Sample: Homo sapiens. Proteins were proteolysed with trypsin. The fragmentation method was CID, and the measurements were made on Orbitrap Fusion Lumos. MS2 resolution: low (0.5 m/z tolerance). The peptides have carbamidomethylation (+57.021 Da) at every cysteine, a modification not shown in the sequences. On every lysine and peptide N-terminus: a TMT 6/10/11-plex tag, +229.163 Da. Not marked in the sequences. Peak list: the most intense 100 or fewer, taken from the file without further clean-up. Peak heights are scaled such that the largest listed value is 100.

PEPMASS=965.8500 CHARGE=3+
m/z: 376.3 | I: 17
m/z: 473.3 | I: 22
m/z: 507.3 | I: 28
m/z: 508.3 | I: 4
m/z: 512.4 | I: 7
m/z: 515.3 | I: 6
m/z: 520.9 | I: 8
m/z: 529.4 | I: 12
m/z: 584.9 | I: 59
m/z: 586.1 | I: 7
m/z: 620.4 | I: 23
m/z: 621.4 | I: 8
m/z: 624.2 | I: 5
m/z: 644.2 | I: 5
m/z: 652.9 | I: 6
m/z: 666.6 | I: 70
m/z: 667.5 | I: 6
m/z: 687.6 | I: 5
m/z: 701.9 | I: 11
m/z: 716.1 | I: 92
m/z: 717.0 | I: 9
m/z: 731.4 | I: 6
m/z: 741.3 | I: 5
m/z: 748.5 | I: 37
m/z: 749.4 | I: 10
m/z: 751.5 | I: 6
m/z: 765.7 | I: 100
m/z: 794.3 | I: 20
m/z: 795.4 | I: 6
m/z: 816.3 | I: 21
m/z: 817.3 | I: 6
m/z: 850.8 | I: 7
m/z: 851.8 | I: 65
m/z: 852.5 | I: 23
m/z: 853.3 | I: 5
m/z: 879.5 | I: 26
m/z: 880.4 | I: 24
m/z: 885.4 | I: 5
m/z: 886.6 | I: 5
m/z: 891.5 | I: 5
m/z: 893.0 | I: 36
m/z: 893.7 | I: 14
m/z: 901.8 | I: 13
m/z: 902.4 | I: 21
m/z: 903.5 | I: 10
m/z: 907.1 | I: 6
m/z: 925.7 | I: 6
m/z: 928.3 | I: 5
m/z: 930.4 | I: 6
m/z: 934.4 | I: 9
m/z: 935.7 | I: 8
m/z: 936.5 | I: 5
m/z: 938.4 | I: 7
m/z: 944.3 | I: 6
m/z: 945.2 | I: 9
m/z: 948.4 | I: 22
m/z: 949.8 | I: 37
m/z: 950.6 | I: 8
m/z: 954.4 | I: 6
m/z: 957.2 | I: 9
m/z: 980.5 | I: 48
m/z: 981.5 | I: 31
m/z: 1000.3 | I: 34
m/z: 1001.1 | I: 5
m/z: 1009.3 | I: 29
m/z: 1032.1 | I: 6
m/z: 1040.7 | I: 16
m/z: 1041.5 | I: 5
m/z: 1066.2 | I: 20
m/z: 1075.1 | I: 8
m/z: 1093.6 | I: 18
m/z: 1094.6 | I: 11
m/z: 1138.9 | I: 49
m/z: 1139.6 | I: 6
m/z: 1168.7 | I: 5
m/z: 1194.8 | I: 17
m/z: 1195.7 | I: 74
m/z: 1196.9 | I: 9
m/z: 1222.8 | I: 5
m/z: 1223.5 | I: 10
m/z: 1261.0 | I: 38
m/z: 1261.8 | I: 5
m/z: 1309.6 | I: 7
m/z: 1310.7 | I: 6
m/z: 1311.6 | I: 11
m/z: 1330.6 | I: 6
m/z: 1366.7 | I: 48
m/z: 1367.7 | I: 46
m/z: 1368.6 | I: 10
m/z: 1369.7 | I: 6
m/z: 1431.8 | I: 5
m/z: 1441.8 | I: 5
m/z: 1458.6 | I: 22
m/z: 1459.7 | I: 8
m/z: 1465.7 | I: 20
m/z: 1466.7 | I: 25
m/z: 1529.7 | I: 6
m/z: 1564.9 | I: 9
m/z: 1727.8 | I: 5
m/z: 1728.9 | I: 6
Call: SVVATESHQYVVGDTITMQLMK
Chance of being right: 0.99
Molecular formula: C121[13C]8H213N29[15N]2O39S2
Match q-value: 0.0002
From protein: E3 ubiquitin-protein ligase RNF10 (RNF10, Q8N5U6)
Assignments: 765.7 = b(12)++ | 716.1 = b(11)++ | 666.6 = b(10)++ | 851.8 = b(14)++ | 584.9 = b(9)++ | 1138.9 = b(19)++ | 980.5 = y(6) | 1366.7 = y(10) | 1367.7 = y(10) isotope | 1261.0 = b(21)++ | 748.5 = y(4) | 893.0 = b(15)-H2O++ | 981.5 = y(6) isotope | 1009.3 = b(17)++ | 507.3 = y(2) | 879.5 = y(5) | 620.4 = y(3) | 902.4 = b(15)++ | 794.3 = b(13)++ or y(19)+++ | 1465.7 = y(11) | 1093.6 = y(7) | 1194.8 = y(8) | 376.3 = y(1) | 1040.7 = y(16)++ or b(8) | 1094.6 = y(7) isotope | 749.4 = y(4) isotope | 1564.9 = y(12) | 621.4 = y(3) isotope | 520.9 = b(8)++ | 1309.6 = y(9) | 1310.7 = y(9) isotope | 515.3 = b(3) | 1529.7 = b(12) | 1728.9 = y(13) isotope | 1168.7 = b(9) | 687.6 = b(5) | 1727.8 = y(13) | 885.4 = b(7)-H2O | 508.3 = y(2) isotope